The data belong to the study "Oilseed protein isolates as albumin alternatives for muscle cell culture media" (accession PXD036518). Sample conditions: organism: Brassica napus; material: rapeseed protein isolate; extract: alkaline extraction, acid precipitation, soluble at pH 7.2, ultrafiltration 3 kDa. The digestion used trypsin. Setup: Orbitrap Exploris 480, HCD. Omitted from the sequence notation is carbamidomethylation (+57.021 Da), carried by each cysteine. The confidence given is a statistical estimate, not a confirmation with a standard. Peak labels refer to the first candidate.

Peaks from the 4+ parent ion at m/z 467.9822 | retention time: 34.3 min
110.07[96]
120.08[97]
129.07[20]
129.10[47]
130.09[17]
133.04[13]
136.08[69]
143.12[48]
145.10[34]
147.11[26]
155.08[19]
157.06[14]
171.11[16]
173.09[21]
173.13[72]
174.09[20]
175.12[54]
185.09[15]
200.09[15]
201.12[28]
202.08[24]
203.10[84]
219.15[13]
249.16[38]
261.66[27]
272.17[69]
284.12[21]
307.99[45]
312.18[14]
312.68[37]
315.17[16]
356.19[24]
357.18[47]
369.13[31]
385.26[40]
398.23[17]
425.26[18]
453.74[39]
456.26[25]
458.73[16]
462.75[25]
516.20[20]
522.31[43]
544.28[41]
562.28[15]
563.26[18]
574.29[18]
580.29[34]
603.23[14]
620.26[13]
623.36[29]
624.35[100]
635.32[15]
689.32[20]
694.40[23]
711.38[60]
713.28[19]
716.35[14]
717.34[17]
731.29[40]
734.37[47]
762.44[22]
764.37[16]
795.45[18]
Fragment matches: y6 = 624.35, imm F = 120.08, imm H = 110.07, y7 = 711.38, y1-H2O = 129.10, b6 = 731.29, y6 2+ = 312.68, b3 = 369.13, y1 = 147.11, y4 = 456.26, y7 2+ = 356.19, b4 = 516.20, b6-H2O = 713.28, y1-NH3 = 130.09, int(INS) = 315.17, b5 = 603.23, imm C(cam) = 133.04
Sequence: ACHFSQINSLSPAHATK
Confidence: 0.99
Modified residues: only the fixed ones
Molecular formula: C80H125N25O25S
Theoretical neutral mass: 1867.8999 Da
Precursor mass error: -0.1 ppm
Intensity explained: 33%
Bond coverage: 8 of 16
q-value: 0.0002
Observed mass: 1867.900 Da
Cleavage: one end was not made by the enzyme
Order not shown by the fragments: A1-H3, I7-L10, P12-A13, H14-T16